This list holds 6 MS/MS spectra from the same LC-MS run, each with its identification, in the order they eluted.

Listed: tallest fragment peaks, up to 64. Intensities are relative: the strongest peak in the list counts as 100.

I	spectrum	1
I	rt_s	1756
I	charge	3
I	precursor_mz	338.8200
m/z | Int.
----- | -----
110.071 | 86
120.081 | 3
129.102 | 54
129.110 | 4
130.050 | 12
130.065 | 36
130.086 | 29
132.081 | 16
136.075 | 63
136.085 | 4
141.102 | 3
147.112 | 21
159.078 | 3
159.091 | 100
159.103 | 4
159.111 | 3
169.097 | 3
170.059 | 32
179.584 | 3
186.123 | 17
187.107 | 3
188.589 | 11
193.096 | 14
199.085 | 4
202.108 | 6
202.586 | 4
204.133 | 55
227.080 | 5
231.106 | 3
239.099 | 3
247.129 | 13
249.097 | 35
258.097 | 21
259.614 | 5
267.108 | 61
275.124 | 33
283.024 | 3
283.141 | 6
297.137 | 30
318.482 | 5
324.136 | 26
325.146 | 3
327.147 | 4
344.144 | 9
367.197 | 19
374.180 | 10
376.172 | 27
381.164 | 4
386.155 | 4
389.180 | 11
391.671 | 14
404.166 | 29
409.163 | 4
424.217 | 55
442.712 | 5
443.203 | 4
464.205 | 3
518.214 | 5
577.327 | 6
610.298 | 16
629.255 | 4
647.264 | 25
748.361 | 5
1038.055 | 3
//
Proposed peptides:
1) [+43.0058]-SHHWGYGK - 99%
PTMs: carbamylation on the N-terminus
Theoretical neutral mass: 1013.4468 Da
Error: -8.5 ppm
Measured neutral mass: 1013.438 Da
Peaks accounted for: {"110.071": "imm. H", "129.102": "y1-H2O", "130.086": "y1-NH3", "136.075": "imm. Y", "147.112": "y1", "159.091": "imm. W", "186.123": "y2-H2O", "187.107": "y2-NH3", "204.133": "y2", "247.129": "int HH-CO", "275.124": "int HH", "297.137": "y5-NH3 2+", "367.197": "y3", "374.180": "y6 2+", "381.164": "int HWG", "424.217": "y4", "442.712": "y7 2+", "610.298": "y5"}

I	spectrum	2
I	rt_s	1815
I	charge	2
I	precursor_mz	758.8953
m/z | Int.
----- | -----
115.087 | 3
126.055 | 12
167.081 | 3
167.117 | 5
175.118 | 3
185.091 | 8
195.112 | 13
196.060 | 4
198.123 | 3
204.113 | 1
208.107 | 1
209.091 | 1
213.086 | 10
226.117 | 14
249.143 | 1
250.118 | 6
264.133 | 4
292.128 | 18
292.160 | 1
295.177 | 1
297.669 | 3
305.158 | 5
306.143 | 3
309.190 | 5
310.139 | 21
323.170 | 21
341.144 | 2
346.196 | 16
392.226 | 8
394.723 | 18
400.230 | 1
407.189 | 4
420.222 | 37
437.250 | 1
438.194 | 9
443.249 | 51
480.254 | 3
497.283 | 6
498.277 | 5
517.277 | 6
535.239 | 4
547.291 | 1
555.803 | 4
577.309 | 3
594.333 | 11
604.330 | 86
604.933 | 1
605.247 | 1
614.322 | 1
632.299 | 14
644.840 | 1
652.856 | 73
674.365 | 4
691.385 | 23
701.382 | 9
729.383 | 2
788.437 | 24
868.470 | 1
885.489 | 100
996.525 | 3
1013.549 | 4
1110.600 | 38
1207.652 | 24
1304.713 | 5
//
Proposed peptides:
1) DPPPPQPPPPPPQR - 99%
PTMs: none
Theoretical neutral mass: 1515.7834 Da
Error: -4.9 ppm
Measured neutral mass: 1515.776 Da
Peaks accounted for: {"167.117": "int PP-CO", "175.118": "y1", "185.091": "a2", "195.112": "int PP", "198.123": "int PQ-CO", "213.086": "b2", "226.117": "int PQ", "292.128": "b3-H2O", "310.139": "b3", "323.170": "int PPQ", "394.723": "y7 2+", "400.230": "y3", "407.189": "b4", "420.222": "int PPPQ", "443.249": "y8 2+", "480.254": "y4-NH3", "497.283": "y4", "517.277": "int PPPPQ", "547.291": "y10-NH3 2+", "555.803": "y10 2+", "577.309": "y5-NH3", "594.333": "y5", "604.330": "y11 2+", "614.322": "int PPPPQP", "632.299": "b6", "652.856": "y12 2+", "674.365": "y6-NH3", "691.385": "y6", "701.382": "y13 2+", "788.437": "y7", "868.470": "y8-NH3", "885.489": "y8", "996.525": "y9-NH3", "1013.549": "y9", "1110.600": "y10", "1207.652": "y11", "1304.713": "y12"}

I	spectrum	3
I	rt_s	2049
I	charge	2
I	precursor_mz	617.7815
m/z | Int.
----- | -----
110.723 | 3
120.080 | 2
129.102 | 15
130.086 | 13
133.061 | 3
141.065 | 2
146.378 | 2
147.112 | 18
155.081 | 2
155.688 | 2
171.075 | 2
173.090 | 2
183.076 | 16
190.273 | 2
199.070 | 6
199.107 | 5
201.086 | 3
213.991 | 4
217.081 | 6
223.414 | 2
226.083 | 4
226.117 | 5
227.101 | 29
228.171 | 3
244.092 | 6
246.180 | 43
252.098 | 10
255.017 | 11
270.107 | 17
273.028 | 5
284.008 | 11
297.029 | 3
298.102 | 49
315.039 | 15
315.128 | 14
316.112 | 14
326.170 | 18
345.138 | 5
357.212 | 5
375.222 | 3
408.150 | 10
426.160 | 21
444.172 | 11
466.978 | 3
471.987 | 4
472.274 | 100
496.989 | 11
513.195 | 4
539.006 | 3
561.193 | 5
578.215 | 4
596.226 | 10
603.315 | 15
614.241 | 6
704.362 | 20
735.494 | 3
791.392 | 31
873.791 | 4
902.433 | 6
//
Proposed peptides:
1) [+42.0106]-GTDQSTMPEVK - 99%
PTMs: acetylation on the N-terminus
Theoretical neutral mass: 1233.5547 Da
Error: -5.1 ppm
Measured neutral mass: 1233.548 Da
Peaks accounted for: {"129.102": "y1-H2O", "130.086": "y1-NH3", "147.112": "y1", "173.090": "a2", "183.076": "b2-H2O", "199.070": "int TD-H2O", "199.107": "int PE-CO", "201.086": "b2", "217.081": "int TD", "227.101": "int PE", "228.171": "y2-H2O", "244.092": "int DQ", "246.180": "y2", "298.102": "b3-H2O", "316.112": "b3", "326.170": "int PEV", "345.138": "int TDQ", "357.212": "y3-H2O", "375.222": "y3", "426.160": "b4-H2O", "444.172": "b4", "472.274": "y4", "513.195": "b5-H2O", "603.315": "y5", "614.241": "b6-H2O", "704.362": "y6", "791.392": "y7", "902.433": "y8-NH3"}

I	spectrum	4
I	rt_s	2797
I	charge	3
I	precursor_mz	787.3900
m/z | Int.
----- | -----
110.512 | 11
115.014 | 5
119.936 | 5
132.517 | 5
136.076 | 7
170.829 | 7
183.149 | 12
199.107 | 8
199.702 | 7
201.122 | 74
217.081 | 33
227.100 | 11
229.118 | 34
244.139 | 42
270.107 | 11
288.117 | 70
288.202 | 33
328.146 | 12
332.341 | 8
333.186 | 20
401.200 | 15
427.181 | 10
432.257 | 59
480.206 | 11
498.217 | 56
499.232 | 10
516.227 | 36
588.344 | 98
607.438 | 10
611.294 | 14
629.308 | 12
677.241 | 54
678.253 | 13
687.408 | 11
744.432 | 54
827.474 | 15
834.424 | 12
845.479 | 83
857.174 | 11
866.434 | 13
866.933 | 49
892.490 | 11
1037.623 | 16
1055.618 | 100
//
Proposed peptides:
1) DLSEALPETSM[+15.9949]DPITGVGVVASR - 90%
PTMs: oxidation on M11
Theoretical neutral mass: 2359.1577 Da
Error: -4.0 ppm
Measured neutral mass: 2359.148 Da
Peaks accounted for: {"199.107": "int PE-CO", "201.122": "a2", "217.081": "int SE", "227.100": "int PE", "229.118": "b2", "244.139": "y2-H2O", "270.107": "int SEA-H2O", "288.117": "int SEA", "328.146": "int PET", "333.186": "y3", "401.200": "int LSEA", "427.181": "b4-H2O", "432.257": "y4", "498.217": "b5-H2O", "516.227": "b5", "588.344": "y6", "611.294": "b6-H2O", "629.308": "b6", "677.241": "int PETSM[+15.9949]D", "687.408": "y7", "744.432": "y8", "827.474": "y9-H2O", "834.424": "y17-CH4SO 2+", "845.479": "y9", "866.434": "y17 2+", "1055.618": "y11"}

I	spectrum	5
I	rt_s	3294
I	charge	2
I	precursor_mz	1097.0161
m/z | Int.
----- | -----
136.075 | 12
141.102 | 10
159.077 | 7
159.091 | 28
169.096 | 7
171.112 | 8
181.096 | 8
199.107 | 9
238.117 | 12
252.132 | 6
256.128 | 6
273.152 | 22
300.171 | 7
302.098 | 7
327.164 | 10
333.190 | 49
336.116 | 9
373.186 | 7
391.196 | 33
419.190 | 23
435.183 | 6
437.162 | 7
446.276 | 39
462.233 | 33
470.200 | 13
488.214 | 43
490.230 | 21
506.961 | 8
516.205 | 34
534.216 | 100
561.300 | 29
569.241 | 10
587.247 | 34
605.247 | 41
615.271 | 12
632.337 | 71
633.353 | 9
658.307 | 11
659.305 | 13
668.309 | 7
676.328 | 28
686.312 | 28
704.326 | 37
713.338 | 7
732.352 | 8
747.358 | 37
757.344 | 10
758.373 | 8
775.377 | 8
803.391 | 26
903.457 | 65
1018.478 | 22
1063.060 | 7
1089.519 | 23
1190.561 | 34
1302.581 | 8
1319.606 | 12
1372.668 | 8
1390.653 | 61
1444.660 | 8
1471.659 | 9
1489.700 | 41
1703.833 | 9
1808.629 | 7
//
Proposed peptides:
1) APTGYDVVAQ[+0.9840]TADGVDADLWK - 99%
PTMs: deamidation on Q10
Theoretical neutral mass: 2192.0273 Da
Error: -4.4 ppm
Measured neutral mass: 2192.018 Da
Peaks accounted for: {"136.075": "imm. Y", "141.102": "a2", "159.077": "int TG", "159.091": "imm. W", "169.096": "b2", "171.112": "int VA", "181.096": "int PT-H2O", "199.107": "int PT", "238.117": "int PTG-H2O", "252.132": "b3-H2O", "256.128": "int PTG", "300.171": "int LW", "302.098": "int DAD", "327.164": "b4", "333.190": "y2", "336.116": "int GYD", "419.190": "int PTGY", "435.183": "int GYDV", "437.162": "int TGYD", "446.276": "y3", "462.233": "a5", "490.230": "b5", "534.216": "int PTGYD", "561.300": "y4", "587.247": "b6-H2O", "605.247": "b6", "632.337": "y5", "676.328": "a7", "686.312": "b7-H2O", "704.326": "b7", "747.358": "y6", "803.391": "b8", "903.457": "y8", "1018.478": "y9", "1089.519": "y10", "1190.561": "y11", "1302.581": "y12-NH3", "1319.606": "y12", "1390.653": "y13", "1489.700": "y14", "1703.833": "y16"}

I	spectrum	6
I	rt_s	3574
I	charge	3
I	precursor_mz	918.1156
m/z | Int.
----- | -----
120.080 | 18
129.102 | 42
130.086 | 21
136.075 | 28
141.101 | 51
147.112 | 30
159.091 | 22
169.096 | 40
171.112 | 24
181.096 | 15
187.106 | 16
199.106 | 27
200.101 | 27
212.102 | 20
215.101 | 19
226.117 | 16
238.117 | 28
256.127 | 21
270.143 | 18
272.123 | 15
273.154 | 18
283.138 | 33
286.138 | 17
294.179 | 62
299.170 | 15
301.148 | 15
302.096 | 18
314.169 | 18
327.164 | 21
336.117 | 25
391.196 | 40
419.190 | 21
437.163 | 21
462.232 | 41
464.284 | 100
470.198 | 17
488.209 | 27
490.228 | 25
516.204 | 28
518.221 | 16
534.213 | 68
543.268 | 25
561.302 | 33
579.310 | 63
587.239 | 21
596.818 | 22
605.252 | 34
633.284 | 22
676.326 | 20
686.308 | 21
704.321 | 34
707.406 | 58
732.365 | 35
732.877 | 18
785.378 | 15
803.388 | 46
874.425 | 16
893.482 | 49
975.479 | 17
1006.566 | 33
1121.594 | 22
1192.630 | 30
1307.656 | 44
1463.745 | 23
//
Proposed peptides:
1) APTGYDVVAQTADGVDADLWKDGLFK - 99%
PTMs: none
Theoretical neutral mass: 2751.3392 Da
Error: -5.2 ppm
Measured neutral mass: 2751.325 Da
Peaks accounted for: {"120.080": "imm. F", "129.102": "y1-H2O", "130.086": "y1-NH3", "136.075": "imm. Y", "141.101": "a2", "147.112": "y1", "159.091": "imm. W", "169.096": "b2", "171.112": "int VA", "181.096": "int PT-H2O", "187.106": "int DV-CO", "199.106": "int PT", "200.101": "int AQ", "215.101": "int DV", "238.117": "int PTG-H2O", "256.127": "int PTG", "270.143": "b3", "272.123": "int DGV", "283.138": "int AQT-H2O", "286.138": "int VDA", "294.179": "y2", "299.170": "a4", "301.148": "int AQT", "302.096": "int DAD", "314.169": "int DVV", "327.164": "b4", "336.117": "int GYD", "419.190": "int PTGY", "437.163": "int TGYD", "462.232": "a5", "464.284": "y4", "490.228": "b5", "534.213": "int PTGYD", "561.302": "y9 2+", "579.310": "y5", "587.239": "b6-H2O", "596.818": "y10 2+", "605.252": "b6", "633.284": "int PTGYDV", "676.326": "a7", "686.308": "b7-H2O", "704.321": "b7", "707.406": "y6", "785.378": "b8-H2O", "803.388": "b8", "874.425": "b9", "893.482": "y7", "975.479": "y18 2+", "1006.566": "y8", "1121.594": "y9", "1192.630": "y10", "1307.656": "y11", "1463.745": "y13"}

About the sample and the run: The sample was obtained from Homo sapiens. Proteins were subjected to digestion with trypsin. The method of fragmentation was HCD.